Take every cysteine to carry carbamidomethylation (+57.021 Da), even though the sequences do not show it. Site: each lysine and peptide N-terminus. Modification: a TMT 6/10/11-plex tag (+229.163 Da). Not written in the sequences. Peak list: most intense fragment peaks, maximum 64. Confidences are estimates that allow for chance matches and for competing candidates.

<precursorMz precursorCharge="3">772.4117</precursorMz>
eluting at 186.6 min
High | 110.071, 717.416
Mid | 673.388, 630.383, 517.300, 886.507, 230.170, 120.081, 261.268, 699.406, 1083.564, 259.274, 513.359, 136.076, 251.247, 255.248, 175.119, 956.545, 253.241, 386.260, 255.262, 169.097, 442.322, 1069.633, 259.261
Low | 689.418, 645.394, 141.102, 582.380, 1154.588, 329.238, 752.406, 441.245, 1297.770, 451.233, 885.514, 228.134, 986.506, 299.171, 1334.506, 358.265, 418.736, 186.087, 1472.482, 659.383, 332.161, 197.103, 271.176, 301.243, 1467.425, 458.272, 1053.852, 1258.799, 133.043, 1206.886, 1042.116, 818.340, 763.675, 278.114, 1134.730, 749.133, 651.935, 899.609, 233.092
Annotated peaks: y1 +R 175.119 | y4 +PSV 458.272 | y6 +FF 752.406 | y8 +AY 986.506 | y9 +P 1083.564 | y10 +A 1154.588 | b1 +V 329.238 | b2 +L 442.322 | b3 +A 513.359 | b4 +C 673.388 | b6 +VN 886.507 | y4-NH3 441.245 | a1 301.243 | a4 645.394 | internal PAY 332.161 | immonium F 120.081 | immonium C(cam) 133.043 | immonium Y 136.076 | cleaved tag 230.170
Possible identities:
#1 VLACVNFQAPAYFFPSVR	high, 99%
Modified residues: only the fixed ones
Molecular formula: C107[13C]4H164N25[15N]O26S
Precursor error: -0.1 ppm
Share of listed intensity explained: 32%
Cleavages seen: 11 of 17
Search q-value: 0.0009
Protein's organism: Mytilus galloprovincialis
Apparently also in the isolation window: GVMLSHYNIIANIEQLIR [z=3] - b2 386.260 | b3 517.300 | b4 630.383 | b5 717.416 | y7 885.514 | y8 956.545 | y9 1069.633

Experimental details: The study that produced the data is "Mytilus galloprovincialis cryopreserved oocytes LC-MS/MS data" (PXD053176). In terms of species, the sample is from Mytilus galloprovincialis. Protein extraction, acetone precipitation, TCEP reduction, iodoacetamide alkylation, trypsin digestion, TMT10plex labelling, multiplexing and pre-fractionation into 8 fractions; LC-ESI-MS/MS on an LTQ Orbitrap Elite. The sample: material: oocytes; multiplexed conditions: seawater control, DMSO 1.5 M, ethylene glycol 1.5 M, each cryoprotectant with flash freezing or monitored slow freezing; fraction: 8. The sample was digested using trypsin. Spectra were acquired on LTQ Orbitrap Elite.